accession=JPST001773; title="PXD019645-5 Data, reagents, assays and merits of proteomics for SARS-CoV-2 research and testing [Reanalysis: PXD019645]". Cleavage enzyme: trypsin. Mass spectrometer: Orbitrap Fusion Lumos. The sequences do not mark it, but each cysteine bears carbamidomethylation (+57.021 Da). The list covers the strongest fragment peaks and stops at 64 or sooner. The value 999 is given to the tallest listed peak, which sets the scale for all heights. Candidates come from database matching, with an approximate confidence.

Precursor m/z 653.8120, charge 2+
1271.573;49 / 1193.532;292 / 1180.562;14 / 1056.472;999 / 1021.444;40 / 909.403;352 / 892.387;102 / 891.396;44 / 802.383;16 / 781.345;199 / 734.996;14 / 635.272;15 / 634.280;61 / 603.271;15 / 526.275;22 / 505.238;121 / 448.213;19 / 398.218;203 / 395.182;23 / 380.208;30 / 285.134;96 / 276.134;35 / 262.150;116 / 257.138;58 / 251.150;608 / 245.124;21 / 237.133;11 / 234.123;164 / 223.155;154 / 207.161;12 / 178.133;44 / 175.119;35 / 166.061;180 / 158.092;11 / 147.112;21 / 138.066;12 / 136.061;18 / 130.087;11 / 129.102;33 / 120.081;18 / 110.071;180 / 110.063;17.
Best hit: LHFQFEGGESR
Confidence: confident, 99%
Could also be: none found
Mods: none
Chemical formula: C58H83N17O18
Explained intensity: 85%
Bond coverage: 9 of 10
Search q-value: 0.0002
Ions assigned:
1271.573;49 <n/a> / 1193.532;292 <y10> / 1180.562;14 <n/a> / 1056.472;999 <y9> / 1021.444;40 <n/a> / 909.403;352 <y8> / 892.387;102 <y8-NH3> / 891.396;44 <y8-H2O> / 802.383;16 <b6> / 781.345;199 <y7> / 734.996;14 <n/a> / 635.272;15 <n/a> / 634.280;61 <y6> / 603.271;15 <n/a> / 526.275;22 <b4> / 505.238;121 <y5> / 448.213;19 <y4> / 398.218;203 <b3> / 395.182;23 <n/a> / 380.208;30 <b3-H2O> / 285.134;96 <int(HF)> / 276.134;35 <int(FQ)> / 262.150;116 <y2> / 257.138;58 <int(HF-CO)> / 251.150;608 <b2> / 245.124;21 <y2-NH3> / 237.133;11 <n/a> / 234.123;164 <n/a> / 223.155;154 <a2> / 207.161;12 <n/a> / 178.133;44 <n/a> / 175.119;35 <y1> / 166.061;180 <n/a> / 158.092;11 <y1-NH3> / 147.112;21 <n/a> / 138.066;12 <n/a> / 136.061;18 <n/a> / 130.087;11 <n/a> / 129.102;33 <n/a> / 120.081;18 <imm. F> / 110.071;180 <imm. H> / 110.063;17 <n/a>.